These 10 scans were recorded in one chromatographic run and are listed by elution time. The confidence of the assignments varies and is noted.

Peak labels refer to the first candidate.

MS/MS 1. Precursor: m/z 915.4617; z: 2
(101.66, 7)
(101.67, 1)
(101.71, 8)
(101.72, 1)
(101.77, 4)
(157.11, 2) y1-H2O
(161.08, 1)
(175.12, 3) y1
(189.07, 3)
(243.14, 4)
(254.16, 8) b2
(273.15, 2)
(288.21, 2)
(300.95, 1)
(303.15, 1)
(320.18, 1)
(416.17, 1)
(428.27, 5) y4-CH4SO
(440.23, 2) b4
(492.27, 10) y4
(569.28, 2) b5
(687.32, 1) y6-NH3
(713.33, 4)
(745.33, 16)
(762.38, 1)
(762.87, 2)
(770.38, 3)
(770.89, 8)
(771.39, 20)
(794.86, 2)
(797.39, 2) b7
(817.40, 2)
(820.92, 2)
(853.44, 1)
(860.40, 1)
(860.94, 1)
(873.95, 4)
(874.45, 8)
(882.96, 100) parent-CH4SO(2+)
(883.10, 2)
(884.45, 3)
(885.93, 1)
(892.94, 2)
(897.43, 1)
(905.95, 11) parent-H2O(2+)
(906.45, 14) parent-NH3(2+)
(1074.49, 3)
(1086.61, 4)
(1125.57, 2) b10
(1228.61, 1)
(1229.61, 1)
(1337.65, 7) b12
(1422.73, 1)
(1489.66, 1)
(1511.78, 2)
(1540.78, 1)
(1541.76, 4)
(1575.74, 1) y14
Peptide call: RPGEEVENLTPDIM[+15.9949]GR picked at isotope +1 (good, 85%)
Intensity explained: 55%

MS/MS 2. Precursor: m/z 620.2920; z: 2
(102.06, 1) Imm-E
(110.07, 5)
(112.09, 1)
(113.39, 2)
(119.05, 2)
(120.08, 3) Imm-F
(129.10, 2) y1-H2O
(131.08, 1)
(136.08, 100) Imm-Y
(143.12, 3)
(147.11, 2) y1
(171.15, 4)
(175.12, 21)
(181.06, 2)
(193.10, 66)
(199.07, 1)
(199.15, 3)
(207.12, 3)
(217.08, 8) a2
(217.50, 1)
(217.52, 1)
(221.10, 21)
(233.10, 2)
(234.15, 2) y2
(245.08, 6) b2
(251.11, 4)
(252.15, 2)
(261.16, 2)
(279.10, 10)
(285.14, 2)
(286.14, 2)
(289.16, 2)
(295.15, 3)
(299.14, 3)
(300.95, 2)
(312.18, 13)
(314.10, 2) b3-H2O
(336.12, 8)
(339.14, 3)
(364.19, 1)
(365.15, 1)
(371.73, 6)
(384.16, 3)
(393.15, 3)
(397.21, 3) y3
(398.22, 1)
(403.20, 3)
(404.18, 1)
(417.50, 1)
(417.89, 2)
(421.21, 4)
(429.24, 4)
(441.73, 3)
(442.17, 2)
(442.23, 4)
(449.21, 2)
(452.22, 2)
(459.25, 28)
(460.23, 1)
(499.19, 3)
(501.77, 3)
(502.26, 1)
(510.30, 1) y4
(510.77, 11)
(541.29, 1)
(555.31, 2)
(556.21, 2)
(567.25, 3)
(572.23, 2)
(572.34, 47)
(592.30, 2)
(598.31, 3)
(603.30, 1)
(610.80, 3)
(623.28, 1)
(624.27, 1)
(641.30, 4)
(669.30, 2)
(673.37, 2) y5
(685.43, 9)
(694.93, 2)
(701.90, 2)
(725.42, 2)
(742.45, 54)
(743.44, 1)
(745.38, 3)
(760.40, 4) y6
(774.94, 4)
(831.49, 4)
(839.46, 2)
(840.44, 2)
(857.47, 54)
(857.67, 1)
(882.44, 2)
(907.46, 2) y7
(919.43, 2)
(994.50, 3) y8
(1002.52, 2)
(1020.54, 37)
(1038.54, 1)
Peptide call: DESFSYLYSK picked at isotope +1 (good, 90%)
Intensity explained: 21%

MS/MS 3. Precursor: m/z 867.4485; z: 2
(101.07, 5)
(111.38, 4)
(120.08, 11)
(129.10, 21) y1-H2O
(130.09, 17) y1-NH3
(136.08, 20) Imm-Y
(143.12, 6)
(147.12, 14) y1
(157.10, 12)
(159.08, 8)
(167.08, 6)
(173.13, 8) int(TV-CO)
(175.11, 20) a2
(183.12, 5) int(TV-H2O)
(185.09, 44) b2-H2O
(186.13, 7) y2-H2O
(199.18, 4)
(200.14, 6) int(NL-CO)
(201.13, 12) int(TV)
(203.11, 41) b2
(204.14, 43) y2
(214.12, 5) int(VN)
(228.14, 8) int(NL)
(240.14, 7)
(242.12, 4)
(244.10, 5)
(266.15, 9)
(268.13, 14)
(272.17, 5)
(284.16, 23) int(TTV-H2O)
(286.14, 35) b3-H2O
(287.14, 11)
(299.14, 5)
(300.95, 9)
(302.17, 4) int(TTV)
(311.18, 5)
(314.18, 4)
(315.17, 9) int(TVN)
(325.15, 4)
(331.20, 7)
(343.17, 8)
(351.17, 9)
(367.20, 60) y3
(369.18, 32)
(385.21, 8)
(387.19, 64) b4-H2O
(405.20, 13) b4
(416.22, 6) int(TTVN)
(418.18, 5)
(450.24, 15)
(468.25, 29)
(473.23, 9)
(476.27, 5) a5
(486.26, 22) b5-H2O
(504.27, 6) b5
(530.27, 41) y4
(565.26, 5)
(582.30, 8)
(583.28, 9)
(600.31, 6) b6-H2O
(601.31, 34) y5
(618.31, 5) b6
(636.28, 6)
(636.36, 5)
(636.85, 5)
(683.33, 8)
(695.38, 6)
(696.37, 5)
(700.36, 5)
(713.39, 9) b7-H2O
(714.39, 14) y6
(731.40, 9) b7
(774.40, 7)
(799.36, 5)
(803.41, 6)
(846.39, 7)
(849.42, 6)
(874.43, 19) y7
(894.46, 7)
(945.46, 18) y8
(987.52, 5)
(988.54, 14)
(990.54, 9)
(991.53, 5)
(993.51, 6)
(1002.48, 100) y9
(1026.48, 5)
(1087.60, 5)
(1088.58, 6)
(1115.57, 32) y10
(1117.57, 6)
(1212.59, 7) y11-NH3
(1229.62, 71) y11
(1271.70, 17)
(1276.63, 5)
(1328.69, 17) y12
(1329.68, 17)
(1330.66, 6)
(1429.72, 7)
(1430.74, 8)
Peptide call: TTTTVNLGAC[+57.0215]LAYYGK picked at isotope +1 (firm, 99%)
Intensity explained: 65%

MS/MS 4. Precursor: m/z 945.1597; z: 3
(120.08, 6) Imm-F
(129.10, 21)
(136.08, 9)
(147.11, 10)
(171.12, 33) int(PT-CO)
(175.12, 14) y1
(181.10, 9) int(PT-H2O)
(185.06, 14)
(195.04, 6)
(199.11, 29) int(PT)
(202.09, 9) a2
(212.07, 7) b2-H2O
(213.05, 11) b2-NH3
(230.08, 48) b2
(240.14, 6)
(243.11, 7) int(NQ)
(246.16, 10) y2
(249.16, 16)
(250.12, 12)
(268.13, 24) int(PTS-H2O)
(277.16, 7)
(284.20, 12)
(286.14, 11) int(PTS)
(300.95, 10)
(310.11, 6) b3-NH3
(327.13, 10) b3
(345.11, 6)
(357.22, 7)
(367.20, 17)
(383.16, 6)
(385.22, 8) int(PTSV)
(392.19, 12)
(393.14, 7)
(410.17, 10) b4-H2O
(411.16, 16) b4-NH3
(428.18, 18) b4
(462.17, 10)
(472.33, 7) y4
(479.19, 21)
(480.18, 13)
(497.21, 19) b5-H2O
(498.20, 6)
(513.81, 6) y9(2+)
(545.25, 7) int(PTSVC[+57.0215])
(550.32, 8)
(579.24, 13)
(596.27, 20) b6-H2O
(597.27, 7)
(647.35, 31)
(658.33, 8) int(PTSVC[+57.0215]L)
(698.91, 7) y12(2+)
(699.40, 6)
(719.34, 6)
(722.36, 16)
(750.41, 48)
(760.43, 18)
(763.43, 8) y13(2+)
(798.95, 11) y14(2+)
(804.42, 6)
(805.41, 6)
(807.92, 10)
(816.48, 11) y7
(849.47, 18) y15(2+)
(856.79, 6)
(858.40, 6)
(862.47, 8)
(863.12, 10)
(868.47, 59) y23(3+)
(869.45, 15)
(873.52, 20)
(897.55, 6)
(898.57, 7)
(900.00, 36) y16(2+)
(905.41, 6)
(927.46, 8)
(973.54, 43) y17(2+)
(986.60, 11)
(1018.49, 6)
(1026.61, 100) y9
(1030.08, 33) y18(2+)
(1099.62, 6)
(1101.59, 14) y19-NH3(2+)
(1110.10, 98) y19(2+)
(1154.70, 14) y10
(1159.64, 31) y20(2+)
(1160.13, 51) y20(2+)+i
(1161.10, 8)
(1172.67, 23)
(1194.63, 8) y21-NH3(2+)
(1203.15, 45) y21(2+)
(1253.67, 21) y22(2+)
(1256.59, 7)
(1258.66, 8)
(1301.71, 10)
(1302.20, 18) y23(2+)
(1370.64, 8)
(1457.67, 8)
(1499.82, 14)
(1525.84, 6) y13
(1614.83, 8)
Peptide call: DNPTSVC[+57.0215]LFTTAENQKPITNELIAR picked at isotope +1 (firm, 99%)
Intensity explained: 62%

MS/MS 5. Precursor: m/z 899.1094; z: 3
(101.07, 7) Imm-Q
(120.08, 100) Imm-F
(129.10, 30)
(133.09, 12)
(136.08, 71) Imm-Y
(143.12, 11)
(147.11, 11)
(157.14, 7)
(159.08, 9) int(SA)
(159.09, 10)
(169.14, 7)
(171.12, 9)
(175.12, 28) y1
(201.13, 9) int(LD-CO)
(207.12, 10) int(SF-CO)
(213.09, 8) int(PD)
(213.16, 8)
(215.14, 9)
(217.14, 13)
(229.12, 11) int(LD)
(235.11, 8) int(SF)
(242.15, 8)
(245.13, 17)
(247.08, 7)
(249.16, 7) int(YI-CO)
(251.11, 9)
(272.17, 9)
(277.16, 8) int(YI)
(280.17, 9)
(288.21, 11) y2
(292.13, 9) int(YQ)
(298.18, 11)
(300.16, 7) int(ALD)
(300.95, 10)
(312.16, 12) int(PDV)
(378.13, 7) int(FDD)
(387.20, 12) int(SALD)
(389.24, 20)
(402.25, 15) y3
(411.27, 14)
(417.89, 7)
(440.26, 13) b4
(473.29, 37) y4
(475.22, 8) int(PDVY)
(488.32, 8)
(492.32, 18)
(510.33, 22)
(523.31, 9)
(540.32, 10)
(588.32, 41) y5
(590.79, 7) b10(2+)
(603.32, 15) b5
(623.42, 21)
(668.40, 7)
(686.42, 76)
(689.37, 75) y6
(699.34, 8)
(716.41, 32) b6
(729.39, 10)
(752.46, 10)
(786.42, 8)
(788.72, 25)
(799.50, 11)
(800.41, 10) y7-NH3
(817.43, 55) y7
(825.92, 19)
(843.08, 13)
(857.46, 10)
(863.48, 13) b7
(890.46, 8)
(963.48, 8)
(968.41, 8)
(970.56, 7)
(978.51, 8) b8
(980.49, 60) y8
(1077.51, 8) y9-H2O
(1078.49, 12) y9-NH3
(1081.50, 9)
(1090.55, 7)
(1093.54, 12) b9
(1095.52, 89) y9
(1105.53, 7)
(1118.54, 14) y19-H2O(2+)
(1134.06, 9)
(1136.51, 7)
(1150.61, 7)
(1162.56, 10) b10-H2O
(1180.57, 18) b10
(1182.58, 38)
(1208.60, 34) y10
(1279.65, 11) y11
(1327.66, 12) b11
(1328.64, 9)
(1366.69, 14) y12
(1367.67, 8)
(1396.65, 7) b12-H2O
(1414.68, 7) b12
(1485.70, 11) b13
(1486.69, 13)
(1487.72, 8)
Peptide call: KPDVYIFDDSFSALDYQTDANLR picked at isotope +2 (firm, 99%)
Intensity explained: 59%

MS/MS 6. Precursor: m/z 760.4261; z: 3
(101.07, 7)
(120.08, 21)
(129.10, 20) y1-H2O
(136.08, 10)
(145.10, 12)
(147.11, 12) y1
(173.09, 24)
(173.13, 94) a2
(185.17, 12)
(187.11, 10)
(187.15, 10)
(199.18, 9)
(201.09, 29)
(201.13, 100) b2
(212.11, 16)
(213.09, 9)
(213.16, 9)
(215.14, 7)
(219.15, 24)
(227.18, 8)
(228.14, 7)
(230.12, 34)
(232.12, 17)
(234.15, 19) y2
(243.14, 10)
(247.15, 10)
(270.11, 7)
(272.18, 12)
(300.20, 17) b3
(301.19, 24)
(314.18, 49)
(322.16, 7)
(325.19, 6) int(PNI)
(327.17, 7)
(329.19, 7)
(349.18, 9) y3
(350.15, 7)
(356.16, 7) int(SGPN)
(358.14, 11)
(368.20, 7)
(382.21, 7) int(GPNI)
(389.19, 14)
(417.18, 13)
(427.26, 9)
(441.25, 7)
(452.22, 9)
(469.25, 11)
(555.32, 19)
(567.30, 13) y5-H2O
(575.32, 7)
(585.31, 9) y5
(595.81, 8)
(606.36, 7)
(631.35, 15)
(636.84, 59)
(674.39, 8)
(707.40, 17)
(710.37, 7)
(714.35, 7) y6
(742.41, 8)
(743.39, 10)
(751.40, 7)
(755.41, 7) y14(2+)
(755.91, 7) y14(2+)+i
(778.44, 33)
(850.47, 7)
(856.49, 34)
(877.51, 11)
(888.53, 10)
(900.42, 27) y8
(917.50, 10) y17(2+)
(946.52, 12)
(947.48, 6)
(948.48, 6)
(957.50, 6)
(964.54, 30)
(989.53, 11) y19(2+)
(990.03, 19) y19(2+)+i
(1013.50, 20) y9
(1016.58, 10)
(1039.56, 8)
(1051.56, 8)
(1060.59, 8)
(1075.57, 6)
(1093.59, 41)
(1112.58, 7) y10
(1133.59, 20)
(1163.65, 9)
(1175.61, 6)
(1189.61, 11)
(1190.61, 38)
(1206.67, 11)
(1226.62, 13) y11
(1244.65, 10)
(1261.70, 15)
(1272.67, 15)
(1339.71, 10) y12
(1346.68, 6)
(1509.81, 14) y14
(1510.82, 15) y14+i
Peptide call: SLVSGPNIGLLNVLGEEHVDSK picked at isotope +2 (good, 90%)
Intensity explained: 31%

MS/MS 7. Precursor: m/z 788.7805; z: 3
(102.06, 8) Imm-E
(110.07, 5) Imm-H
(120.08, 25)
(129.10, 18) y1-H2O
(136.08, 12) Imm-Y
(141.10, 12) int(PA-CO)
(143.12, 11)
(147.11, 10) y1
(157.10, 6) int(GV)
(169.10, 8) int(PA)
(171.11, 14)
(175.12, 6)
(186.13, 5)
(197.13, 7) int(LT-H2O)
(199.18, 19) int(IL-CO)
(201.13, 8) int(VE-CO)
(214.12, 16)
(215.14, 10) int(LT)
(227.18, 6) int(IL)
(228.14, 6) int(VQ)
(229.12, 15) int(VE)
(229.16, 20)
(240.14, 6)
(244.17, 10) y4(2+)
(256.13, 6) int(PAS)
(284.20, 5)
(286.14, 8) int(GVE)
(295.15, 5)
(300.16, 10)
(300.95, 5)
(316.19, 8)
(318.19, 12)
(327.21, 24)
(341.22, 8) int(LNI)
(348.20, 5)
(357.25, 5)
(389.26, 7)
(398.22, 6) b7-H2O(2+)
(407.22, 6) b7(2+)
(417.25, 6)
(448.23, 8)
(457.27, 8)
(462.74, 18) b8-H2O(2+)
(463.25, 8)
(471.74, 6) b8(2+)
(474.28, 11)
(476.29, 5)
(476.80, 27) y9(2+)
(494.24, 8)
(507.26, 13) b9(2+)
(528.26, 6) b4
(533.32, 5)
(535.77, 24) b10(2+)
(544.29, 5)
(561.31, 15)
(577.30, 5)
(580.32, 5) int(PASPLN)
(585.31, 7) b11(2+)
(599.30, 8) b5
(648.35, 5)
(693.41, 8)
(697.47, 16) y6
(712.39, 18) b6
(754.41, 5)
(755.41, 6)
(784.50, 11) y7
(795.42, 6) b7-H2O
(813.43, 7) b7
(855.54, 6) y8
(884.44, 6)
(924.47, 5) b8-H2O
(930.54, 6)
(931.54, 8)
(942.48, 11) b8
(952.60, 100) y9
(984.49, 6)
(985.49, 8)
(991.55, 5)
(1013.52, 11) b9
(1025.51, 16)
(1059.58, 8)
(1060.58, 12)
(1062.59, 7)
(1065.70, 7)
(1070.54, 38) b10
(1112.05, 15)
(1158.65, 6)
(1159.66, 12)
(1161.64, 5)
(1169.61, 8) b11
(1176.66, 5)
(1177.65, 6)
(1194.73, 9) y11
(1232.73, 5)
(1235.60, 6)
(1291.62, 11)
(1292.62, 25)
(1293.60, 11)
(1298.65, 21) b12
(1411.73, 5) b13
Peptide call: HYVQALTEAGVEIPASPLNILK picked at isotope +1 (firm, 99%)
Intensity explained: 54%

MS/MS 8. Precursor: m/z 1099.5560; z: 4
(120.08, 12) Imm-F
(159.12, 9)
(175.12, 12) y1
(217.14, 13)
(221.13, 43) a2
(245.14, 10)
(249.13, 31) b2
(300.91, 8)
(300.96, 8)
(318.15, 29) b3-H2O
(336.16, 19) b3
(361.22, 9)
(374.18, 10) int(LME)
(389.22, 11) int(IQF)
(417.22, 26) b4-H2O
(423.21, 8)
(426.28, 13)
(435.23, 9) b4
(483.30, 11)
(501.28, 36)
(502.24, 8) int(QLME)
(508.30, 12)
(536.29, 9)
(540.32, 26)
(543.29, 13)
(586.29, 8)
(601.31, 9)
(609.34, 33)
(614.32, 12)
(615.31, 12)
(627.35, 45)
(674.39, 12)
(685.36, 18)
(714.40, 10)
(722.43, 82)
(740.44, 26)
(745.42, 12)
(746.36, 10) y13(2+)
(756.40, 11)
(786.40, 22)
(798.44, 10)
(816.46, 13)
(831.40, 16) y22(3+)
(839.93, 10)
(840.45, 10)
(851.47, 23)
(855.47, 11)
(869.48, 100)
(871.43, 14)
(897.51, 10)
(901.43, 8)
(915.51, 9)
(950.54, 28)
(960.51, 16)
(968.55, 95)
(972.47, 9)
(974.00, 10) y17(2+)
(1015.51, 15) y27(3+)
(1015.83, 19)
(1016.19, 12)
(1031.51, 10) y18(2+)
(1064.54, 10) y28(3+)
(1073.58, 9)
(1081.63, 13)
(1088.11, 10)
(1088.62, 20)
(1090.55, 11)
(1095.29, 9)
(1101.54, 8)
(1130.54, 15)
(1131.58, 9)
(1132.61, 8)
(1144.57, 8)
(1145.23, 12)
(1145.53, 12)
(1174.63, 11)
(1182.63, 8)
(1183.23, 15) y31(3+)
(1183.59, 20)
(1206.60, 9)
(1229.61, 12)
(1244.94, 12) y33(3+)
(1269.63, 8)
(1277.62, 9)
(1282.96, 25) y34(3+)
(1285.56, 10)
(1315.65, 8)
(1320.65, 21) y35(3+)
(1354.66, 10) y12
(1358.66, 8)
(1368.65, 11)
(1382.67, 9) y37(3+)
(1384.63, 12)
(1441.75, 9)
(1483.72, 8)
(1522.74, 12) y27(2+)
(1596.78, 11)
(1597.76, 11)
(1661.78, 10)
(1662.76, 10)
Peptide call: TFSVLNNADIQFPVIKDEEGN[+0.9840]DIQLTHGVYGQLMESTNR picked at isotope +1 (speculative, 25%); or TFSVLNNADIQFPVIKDEEGNDIQLTHGVYGQLMESTNR picked at isotope +2 (speculative, 25%); or TFSVLN[+0.9840]NADIQFPVIKDEEGNDIQLTHGVYGQLMESTNR picked at isotope +1 (speculative, 25%); or TFSVLNN[+0.9840]ADIQFPVIKDEEGNDIQLTHGVYGQLMESTNR picked at isotope +1 (speculative, 10%)
Deamidation and a 13C precursor both add about 1 Da.

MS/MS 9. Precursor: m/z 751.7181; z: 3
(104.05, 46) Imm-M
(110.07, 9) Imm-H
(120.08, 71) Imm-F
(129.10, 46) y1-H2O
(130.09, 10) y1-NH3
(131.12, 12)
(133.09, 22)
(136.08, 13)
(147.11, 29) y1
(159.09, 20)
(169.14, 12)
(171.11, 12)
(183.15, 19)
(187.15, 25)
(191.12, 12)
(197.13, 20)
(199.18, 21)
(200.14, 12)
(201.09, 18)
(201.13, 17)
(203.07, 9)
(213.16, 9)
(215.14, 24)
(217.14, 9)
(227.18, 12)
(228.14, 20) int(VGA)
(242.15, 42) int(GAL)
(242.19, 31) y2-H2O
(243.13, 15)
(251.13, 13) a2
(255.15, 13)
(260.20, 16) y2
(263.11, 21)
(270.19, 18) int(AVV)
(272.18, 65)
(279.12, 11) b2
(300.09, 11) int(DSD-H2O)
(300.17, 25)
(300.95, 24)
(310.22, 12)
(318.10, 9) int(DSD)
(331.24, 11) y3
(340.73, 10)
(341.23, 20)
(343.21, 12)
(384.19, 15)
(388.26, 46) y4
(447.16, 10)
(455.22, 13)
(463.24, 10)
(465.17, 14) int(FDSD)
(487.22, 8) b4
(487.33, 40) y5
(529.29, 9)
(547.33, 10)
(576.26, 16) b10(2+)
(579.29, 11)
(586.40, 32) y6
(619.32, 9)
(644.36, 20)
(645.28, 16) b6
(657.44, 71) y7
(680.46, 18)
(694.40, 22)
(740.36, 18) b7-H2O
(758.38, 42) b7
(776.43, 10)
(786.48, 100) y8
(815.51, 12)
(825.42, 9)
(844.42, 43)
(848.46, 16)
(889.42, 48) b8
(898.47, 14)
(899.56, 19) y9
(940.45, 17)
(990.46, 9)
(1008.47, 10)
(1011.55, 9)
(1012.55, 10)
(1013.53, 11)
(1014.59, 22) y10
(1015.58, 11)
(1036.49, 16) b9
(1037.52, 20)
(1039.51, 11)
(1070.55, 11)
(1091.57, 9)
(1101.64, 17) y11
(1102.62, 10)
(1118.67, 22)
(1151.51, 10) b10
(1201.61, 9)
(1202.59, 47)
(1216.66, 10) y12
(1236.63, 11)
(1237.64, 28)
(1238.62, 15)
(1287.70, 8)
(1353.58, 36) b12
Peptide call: MFAHGTIMFDSDIEAVVGALK picked at isotope +1 (firm, 99%)
Intensity explained: 48%

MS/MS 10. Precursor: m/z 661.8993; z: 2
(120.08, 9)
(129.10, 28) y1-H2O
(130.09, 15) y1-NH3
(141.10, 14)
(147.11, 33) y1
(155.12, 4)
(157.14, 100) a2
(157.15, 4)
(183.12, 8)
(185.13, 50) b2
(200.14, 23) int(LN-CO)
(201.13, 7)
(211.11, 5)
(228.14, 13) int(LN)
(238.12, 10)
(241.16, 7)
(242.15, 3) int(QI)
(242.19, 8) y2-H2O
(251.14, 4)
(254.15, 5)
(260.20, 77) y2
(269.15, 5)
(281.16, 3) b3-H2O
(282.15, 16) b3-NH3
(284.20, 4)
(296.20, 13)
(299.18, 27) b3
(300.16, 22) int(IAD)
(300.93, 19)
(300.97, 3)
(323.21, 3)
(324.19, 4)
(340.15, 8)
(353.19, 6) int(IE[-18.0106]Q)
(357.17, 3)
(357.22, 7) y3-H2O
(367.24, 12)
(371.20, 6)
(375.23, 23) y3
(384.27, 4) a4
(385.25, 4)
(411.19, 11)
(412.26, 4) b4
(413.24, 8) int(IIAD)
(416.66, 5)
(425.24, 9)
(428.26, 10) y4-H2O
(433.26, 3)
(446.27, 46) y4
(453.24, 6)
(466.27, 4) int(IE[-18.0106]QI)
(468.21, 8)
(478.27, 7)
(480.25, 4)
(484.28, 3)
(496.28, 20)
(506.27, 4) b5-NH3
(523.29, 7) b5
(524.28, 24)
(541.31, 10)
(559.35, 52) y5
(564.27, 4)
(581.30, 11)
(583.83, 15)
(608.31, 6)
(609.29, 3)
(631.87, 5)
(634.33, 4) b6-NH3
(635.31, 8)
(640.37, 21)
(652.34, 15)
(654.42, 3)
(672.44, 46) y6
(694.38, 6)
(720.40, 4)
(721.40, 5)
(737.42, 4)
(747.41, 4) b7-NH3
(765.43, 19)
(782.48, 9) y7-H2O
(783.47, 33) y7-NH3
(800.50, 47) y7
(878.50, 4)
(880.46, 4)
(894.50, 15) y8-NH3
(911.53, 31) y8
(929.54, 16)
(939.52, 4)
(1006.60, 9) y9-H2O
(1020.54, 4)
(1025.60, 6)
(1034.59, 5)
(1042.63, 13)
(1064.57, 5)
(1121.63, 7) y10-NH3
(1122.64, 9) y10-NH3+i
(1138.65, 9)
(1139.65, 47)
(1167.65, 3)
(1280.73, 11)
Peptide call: ALNIE[-18.0106]QIIADLK (good, 90%)
Intensity explained: 60%

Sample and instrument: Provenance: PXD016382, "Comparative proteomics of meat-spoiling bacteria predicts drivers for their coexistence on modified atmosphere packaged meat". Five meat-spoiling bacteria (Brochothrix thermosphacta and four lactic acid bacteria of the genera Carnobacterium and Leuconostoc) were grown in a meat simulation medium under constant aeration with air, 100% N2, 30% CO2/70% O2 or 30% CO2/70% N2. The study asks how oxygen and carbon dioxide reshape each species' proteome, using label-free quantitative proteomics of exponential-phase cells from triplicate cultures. Recorded for this sample: material: bacterial cells; medium: meat simulation medium; time: exponential growth phase. Enzyme: trypsin. Measured on Q Exactive HF-X (HCD).